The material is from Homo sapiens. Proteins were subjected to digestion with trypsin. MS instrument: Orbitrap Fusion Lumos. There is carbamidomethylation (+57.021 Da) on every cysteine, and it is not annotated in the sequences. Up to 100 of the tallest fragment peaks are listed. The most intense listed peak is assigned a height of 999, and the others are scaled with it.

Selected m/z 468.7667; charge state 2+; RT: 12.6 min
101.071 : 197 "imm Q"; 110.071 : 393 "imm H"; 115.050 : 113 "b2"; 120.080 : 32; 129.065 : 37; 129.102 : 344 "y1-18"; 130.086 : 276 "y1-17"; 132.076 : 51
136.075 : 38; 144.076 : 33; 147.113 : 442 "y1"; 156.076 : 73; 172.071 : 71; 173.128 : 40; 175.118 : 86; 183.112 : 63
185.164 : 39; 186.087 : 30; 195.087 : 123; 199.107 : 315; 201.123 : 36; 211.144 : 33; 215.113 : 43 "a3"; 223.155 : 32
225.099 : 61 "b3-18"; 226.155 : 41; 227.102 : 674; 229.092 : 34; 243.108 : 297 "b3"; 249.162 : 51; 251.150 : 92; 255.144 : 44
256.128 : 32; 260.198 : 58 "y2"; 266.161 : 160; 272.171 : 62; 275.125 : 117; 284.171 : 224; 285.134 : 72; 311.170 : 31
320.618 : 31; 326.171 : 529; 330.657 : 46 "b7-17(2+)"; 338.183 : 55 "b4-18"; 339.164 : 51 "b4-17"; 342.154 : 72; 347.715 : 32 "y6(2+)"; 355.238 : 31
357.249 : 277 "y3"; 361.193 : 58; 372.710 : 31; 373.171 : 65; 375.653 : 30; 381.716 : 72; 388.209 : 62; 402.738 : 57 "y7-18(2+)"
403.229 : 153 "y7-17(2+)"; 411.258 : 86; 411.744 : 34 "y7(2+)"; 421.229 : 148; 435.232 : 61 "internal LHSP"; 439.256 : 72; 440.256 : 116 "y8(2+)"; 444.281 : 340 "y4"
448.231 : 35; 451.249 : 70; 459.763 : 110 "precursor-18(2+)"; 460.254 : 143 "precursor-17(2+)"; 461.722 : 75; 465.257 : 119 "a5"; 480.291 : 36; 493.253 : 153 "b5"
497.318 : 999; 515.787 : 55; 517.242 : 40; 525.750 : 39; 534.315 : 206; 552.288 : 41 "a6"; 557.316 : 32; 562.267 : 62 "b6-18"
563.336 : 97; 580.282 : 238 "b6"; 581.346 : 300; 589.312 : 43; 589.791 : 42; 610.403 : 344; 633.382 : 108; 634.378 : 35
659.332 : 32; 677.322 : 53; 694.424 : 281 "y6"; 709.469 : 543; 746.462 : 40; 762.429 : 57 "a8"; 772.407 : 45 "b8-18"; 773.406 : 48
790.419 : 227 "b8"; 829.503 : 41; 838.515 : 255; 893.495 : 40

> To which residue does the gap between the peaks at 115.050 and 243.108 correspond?
A gap of 128.058 fits glutamine (Q), residue mass 128.059.

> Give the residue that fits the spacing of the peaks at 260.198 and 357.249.
The peaks are 97.051 apart, matching proline (P) with residue mass 97.053.

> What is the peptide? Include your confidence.
GGQLHSPLK
Assignment confidence: confident
Also possible: n/a